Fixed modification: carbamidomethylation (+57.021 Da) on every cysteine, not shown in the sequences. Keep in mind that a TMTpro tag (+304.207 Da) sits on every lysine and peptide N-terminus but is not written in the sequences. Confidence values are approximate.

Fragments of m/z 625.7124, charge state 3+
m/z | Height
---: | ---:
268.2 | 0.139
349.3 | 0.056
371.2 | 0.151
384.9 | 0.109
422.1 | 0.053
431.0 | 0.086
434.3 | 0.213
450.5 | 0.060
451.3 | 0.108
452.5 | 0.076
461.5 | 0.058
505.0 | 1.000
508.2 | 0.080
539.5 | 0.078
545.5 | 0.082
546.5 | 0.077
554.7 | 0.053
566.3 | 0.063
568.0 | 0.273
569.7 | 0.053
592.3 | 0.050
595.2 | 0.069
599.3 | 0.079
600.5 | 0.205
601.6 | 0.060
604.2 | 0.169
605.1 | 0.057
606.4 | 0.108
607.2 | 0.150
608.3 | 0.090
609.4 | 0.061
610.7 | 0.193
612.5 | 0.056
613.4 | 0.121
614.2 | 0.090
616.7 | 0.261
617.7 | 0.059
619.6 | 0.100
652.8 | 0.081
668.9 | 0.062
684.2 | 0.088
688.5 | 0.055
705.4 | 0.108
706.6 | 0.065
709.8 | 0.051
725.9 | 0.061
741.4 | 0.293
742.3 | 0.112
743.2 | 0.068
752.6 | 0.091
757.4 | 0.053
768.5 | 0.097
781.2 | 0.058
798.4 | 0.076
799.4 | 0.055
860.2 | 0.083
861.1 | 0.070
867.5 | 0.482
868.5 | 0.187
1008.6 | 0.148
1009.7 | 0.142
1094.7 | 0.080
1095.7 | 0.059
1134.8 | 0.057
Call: PVVPAVPIGPPPAGFR (prob. 90%)
Mods: only the fixed ones; Formula: C84[13C]7H144N20[15N]2O20; Calculated monoisotopic mass: 1874.1103 Da; Precursor error: +2.7 ppm; Intensity explained: 48%; Bonds covered: 6 of 15; From protein: Pyruvate carboxylase, mitochondrial (PC, P11498); Measured neutral mass: 1874.115 Da; Peptide ends: one end was not made by the enzyme; Order taken from the database: P1-V3, P4-A5, P7-I8, P11-R16
Matched peaks:
741.4 y7
371.2 y7^2
798.4 y8
1008.6 y10
505.0 y10^2
600.5 b3
768.5 b5
867.5 b6
434.3 b6^2
539.5 b8^2
1134.8 b9
568.0 b9^2
616.7 b10^2
601.6 b3+i
742.3 y7+i
868.5 b6+i

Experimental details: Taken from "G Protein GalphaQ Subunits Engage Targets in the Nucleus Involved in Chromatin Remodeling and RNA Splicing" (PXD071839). Derived from Homo sapiens. Biotin labeling (500 µM, 1 h), streptavidin pulldown, on-bead trypsin digestion, TMT10plex labeling, high-pH reversed-phase fractionation into 8 fractions; nano-LC C18 on Orbitrap Fusion with multinotch SPS-MS3; Proteome Discoverer 2.4. Sample conditions: strain: HEK293A; material: cells; extract: streptavidin pulldown of biotinylated proteins; multiplexed conditions: Galphaq(Q209L)-TurboID, Galphaq(wild type)-TurboID, TurboID-CaaX control. Protease for the digest: trypsin. Tandem mass spectra were obtained on Orbitrap Fusion by means of CID fragmentation. Low-resolution MS/MS; allow 0.5 m/z on fragment masses.